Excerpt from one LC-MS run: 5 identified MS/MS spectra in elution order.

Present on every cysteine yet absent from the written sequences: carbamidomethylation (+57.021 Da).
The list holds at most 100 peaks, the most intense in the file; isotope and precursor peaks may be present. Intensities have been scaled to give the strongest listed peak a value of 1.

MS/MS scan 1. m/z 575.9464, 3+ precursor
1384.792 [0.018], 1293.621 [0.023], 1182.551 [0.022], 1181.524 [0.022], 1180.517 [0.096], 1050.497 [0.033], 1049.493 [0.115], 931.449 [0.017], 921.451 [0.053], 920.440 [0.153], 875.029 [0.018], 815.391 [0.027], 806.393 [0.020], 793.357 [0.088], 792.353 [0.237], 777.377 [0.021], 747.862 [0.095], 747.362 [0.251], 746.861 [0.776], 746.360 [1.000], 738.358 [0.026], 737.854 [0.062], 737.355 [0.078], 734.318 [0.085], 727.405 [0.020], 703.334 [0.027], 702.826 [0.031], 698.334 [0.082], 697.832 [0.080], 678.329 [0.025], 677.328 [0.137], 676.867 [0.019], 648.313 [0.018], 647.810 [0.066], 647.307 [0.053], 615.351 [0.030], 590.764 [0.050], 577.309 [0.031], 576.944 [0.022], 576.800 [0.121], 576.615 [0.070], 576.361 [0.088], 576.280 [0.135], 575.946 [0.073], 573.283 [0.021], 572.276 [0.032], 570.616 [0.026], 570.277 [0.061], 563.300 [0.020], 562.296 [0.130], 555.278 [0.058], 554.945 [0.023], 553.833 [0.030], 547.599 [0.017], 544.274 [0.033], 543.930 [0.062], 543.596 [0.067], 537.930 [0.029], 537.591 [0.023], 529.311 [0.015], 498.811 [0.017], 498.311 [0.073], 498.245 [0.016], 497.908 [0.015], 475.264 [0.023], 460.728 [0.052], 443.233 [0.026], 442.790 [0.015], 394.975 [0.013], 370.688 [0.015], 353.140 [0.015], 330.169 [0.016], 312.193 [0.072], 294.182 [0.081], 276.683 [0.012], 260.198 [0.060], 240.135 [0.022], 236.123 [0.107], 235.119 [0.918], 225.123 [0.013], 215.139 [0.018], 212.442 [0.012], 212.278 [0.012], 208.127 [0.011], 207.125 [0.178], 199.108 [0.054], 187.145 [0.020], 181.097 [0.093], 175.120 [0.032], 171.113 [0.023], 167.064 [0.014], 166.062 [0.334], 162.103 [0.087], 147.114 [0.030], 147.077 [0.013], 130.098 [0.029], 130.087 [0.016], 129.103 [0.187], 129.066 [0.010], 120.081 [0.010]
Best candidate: PHPTLMEKDDSAQTR (confidence 0.99)
Species: Homo sapiens
Interpreted peaks:
int. PT-CO	171.113
y1+	175.120
int. PT-H2O	181.097
int. TL-CO	187.145
int. PT	199.108
a2+	207.125
a2+ isotope	208.127
int. TL	215.139
b2+	235.119
b2+ isotope	236.123
int. PTL-H2O	294.182
int. PTL	312.193
b6-H2O++	330.169
int. PTLM	443.233
y8++	460.728
y4+	475.264
y13+++	497.908
y13+++ isotope	498.245
y14+++	543.596
y14+++ isotope	543.930
y5-H2O+	544.274
y5+	562.296
y5+ isotope	563.300
p-NH3+++	570.277
p-NH3+++ isotope	570.616
int. PTLME	572.276
int. PTLME isotope	573.283
p+++	575.946
p+++ isotope	576.280
p+++ 2nd isotope	576.615
p+++ 3rd isotope	576.944
y10++	590.764
y11++	647.307
y11++ isotope	647.810
y11++ 2nd isotope	648.313
y6+	677.328
y6+ isotope	678.329
y12++	697.832
y12++ isotope	698.334
y13-H2O++	737.355
y13-H2O++ isotope	737.854
y13-H2O++ 2nd isotope	738.358
y13++	746.360
y13++ isotope	746.861
y13++ 2nd isotope	747.362
y13++ 3rd isotope	747.862
y7+	792.353
y7+ isotope	793.357
b7+	806.393
y8+	920.440
y8+ isotope	921.451
b9+	1049.493
b9+ isotope	1050.497
y10+	1180.517
y10+ isotope	1181.524
y11+	1293.621

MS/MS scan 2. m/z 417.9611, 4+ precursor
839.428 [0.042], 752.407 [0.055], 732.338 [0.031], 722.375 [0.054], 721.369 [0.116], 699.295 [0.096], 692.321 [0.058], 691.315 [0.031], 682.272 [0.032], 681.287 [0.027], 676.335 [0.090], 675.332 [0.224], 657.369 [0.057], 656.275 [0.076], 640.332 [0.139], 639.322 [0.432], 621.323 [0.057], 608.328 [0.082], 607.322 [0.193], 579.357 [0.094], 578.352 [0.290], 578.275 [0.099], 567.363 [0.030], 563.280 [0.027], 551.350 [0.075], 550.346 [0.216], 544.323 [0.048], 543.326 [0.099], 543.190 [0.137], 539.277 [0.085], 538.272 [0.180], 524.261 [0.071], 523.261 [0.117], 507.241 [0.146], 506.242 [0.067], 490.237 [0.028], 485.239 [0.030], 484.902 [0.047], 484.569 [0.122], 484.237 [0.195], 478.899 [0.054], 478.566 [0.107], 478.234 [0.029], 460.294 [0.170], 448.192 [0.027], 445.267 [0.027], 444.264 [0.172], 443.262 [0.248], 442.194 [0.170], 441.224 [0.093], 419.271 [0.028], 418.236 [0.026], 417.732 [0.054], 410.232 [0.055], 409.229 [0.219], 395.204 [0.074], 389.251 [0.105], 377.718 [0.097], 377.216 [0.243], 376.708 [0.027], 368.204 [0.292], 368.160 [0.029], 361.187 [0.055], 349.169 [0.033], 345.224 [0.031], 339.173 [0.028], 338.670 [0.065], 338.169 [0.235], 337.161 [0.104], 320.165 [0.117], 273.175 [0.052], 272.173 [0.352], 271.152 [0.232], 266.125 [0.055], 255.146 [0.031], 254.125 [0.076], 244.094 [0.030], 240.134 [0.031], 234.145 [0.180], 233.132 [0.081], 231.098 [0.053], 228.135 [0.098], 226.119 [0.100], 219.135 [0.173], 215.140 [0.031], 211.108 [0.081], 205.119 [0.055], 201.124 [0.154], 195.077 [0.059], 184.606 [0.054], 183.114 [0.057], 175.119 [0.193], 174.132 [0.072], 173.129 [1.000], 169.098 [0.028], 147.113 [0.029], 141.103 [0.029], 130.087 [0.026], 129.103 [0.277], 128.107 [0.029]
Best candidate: SLEEKNESLTEHPR (confidence 0.99)
Species: Homo sapiens
Interpreted peaks:
a2+	173.129
a2+ isotope	174.132
y1+	175.119
b2-H2O+	183.114
b2+	201.124
y3++	205.119
y2-NH3+	255.146
y2+	272.173
y2+ isotope	273.175
y5++	320.165
y6++	376.708
y3+	409.229
y3+ isotope	410.232
y12+++	490.237
b9-NH3++	507.241
y4+	538.272
y4+ isotope	539.277
y5+	639.322
y6+	752.407

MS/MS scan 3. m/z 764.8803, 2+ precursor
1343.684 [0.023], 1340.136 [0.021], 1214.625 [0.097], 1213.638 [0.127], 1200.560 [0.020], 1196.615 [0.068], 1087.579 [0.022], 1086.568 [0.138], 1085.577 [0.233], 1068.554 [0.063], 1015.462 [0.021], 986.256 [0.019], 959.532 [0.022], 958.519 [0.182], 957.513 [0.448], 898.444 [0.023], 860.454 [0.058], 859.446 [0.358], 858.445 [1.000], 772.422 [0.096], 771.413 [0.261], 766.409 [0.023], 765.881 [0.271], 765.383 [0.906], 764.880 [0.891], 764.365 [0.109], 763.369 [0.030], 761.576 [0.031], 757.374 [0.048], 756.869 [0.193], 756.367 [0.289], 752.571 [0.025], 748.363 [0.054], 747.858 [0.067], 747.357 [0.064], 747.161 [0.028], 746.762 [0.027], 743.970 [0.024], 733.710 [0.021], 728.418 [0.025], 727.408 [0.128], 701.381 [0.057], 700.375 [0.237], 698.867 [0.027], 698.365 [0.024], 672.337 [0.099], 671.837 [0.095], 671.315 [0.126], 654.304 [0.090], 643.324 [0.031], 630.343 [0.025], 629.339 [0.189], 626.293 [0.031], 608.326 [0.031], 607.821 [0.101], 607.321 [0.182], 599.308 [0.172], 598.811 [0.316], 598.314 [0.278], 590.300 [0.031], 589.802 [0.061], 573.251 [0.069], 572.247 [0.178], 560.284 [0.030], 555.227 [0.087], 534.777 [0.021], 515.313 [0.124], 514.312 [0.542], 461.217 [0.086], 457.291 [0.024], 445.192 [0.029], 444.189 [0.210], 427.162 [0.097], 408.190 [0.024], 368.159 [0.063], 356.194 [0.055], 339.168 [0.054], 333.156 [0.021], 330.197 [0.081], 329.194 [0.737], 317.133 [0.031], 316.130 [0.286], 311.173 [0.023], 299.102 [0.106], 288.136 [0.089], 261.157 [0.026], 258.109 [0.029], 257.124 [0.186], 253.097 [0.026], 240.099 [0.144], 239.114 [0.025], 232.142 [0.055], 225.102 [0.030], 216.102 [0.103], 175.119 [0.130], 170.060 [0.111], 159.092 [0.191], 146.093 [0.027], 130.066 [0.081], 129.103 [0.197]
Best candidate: WEQQVSAADGKPGR (confidence 0.99)
Species: Homo sapiens
Interpreted peaks:
imm. W	159.092
y1+	175.119
y2+	232.142
int. EQ-H2O	240.099
int. QQ	257.124
int. EQ	258.109
a2+	288.136
b2+	316.130
b2+ isotope	317.133
y3+	329.194
y3+ isotope	330.197
int. QQV	356.194
b3-NH3+	427.162
b3+	444.189
b3+ isotope	445.192
y4+	457.291
y5+	514.312
y5+ isotope	515.313
y11-NH3++	534.777
b4-NH3+	555.227
b4+	572.247
b4+ isotope	573.251
y12-H2O++	598.314
y12-NH3++	598.811
y12-NH3++ isotope	599.308
y12++	607.321
y12++ isotope	607.821
y12++ 2nd isotope	608.326
y6+	629.339
y6+ isotope	630.343
a5+	643.324
b5+	671.315
y13++	671.837
y13++ isotope	672.337
y7+	700.375
y7+ isotope	701.381
p-NH3++	756.367
p-NH3++ isotope	756.869
p-NH3++ 2nd isotope	757.374
p++	764.880
p++ isotope	765.383
p++ 2nd isotope	765.881
y8+	771.413
y8+ isotope	772.422
y9+	858.445
y9+ isotope	859.446
y9+ 2nd isotope	860.454
y10+	957.513
y10+ isotope	958.519
b9+	1015.462
y11-NH3+	1068.554
y11+	1085.577
y12-NH3+	1196.615
b11+	1200.560
y12+	1213.638

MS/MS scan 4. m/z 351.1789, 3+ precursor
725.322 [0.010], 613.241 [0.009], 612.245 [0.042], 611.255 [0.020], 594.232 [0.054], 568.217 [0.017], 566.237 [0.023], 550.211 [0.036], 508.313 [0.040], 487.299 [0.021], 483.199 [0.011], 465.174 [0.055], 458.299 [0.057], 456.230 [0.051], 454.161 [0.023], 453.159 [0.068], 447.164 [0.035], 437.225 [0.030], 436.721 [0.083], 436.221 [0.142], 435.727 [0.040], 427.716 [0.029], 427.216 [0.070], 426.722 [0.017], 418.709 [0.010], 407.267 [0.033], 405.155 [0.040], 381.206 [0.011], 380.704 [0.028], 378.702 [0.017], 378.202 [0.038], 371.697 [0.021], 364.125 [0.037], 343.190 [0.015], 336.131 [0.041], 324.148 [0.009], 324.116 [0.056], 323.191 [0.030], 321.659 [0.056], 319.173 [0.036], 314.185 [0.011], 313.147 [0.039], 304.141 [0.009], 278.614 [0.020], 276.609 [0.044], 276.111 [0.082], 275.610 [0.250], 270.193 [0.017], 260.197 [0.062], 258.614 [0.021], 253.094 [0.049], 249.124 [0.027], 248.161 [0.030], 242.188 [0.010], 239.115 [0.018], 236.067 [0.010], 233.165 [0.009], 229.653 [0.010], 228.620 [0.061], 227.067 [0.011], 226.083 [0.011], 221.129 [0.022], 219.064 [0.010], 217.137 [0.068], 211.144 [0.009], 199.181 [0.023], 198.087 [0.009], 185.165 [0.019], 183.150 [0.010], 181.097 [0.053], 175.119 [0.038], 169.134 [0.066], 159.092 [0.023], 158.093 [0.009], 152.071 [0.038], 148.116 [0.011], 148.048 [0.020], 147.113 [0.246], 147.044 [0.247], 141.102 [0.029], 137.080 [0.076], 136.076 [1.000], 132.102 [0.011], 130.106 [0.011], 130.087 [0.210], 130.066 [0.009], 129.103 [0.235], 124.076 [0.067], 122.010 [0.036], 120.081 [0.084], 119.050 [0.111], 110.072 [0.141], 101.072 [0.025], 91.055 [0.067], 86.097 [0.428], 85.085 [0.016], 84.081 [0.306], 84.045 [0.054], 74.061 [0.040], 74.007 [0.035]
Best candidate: YQDHTFLK (confidence 0.99)
Species: Homo sapiens
Interpreted peaks:
y1++	74.061
imm. Q-NH3	84.045
imm. K-NH3	84.081
imm. K-NH3 isotope	85.085
imm. L/I	86.097
imm. Q	101.072
imm. H	110.072
imm. F	120.081
y1-H2O+	129.103
y1-NH3+	130.087
y1-H2O+ isotope	130.106
imm. Y	136.076
imm. Y isotope	137.080
y1+	147.113
y1+ isotope	148.116
int. TF-CO	221.129
int. HT	239.115
y2-H2O+	242.188
int. TF	249.124
int. DH	253.094
y2+	260.197
y5-H2O++	314.185
y5++	323.191
y6-H2O++	371.697
y6++	380.704
y6++ isotope	381.206
y3+	407.267
y7-H2O++	435.727
y7-NH3++	436.221
y7-NH3++ isotope	436.721
y7-NH3++ 2nd isotope	437.225
y4+	508.313

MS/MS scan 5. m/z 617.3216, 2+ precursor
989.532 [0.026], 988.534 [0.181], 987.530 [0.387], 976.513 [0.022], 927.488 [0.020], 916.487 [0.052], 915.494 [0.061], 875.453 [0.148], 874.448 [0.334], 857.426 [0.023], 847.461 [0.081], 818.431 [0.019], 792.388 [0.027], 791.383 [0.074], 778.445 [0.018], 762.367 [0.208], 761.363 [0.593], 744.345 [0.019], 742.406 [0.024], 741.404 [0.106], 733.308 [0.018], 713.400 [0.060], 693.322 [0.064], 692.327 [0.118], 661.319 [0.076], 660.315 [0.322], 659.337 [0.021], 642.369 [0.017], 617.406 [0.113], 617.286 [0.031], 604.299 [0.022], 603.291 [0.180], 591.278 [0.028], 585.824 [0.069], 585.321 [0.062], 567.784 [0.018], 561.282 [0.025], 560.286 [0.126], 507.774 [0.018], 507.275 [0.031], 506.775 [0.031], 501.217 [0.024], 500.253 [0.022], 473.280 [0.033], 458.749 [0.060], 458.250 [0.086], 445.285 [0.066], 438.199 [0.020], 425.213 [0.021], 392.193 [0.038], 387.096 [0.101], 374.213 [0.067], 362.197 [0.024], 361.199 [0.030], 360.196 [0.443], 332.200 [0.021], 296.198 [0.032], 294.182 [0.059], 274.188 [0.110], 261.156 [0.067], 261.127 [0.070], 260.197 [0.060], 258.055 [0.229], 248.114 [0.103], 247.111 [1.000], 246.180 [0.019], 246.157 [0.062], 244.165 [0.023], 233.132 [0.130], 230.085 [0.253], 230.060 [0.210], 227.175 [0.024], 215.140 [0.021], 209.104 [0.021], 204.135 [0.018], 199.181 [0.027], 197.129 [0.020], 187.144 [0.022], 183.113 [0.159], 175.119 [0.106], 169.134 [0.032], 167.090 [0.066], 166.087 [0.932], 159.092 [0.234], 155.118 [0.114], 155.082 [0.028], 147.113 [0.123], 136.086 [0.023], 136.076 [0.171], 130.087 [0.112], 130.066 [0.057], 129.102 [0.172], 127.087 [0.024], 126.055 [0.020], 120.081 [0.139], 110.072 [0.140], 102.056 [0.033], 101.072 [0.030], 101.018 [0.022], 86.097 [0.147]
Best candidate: VM(+15.99)IITGPNMGGK (confidence 0.99)
Species: Homo sapiens
Interpreted peaks:
imm. L/I	86.097
int. GP-CO	127.087
y1-H2O+	129.102
y1-NH3+	130.087
y1+	147.113
int. GP	155.082
b2-CH4SO+	183.113
int. IT-CO	187.144
int. IT-H2O	197.129
int. II-CO	199.181
y2+	204.135
int. IT	215.140
int. II	227.175
int. M(+15.99)I-CO	233.132
b2+	247.111
b2+ isotope	248.114
int. M(+15.99)I	261.127
y3+	261.156
b3-CH4SO+	296.198
a3+	332.200
b3+	360.196
b3+ isotope	361.199
int. M(+15.99)II	374.213
y4+	392.193
a4+	445.285
b4+	473.280
y11++	567.784
p-CH4SO++	585.321
p-CH4SO++ isotope	585.824
y6+	603.291
y6+ isotope	604.299
y7+	660.315
y7+ isotope	661.319
y8+	761.363
y8+ isotope	762.367
b8-CH4SO+	778.445
y9-NH3+	857.426
y9+	874.448
y9+ isotope	875.453
y10+	987.530
y10+ isotope	988.534
y10+ 2nd isotope	989.532

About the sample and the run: Organism of origin: Homo sapiens. Sample conditions: treatment: SP1 motif DNA; method: label-free. The peptides result from digestion with trypsin. Fragmentation was done with HCD.